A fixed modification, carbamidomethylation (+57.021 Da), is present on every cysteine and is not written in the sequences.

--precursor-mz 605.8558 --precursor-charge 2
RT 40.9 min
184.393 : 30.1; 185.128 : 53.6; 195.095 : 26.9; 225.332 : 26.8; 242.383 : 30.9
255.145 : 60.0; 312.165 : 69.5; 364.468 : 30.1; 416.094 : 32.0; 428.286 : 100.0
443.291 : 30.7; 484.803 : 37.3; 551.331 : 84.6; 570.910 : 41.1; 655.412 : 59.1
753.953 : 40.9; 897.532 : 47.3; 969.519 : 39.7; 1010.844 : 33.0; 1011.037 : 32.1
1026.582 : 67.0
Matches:
  ALEEINIPIAK: 90%
Mods: none | Molecular formula: C55H95N13O17 | Precursor mass error: +0.1 ppm | Share of listed intensity explained: 34% | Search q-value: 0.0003 | Protein match: Carbamoyl phosphate synthase arginine-specific large chain, mitochondrial (CTHT_0009410, G0S0B3) | Location: 219-229 | Stretches of unproven order: A1-L2, E4-I5, N6-I7, P8-K11
Fragment assignments: 185.128: b2, 428.286: y4, 655.412: y6, 897.532: y8, 1026.582: y9

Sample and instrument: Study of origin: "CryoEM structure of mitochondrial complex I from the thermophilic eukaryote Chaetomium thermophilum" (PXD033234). The sample comes from Thermochaetoides thermophila. Recorded for this sample: material: purified mitochondrial complex I. Digestion of the proteins employed trypsin. The measurements used Orbitrap Fusion Lumos as the mass spectrometer and HCD for fragmentation.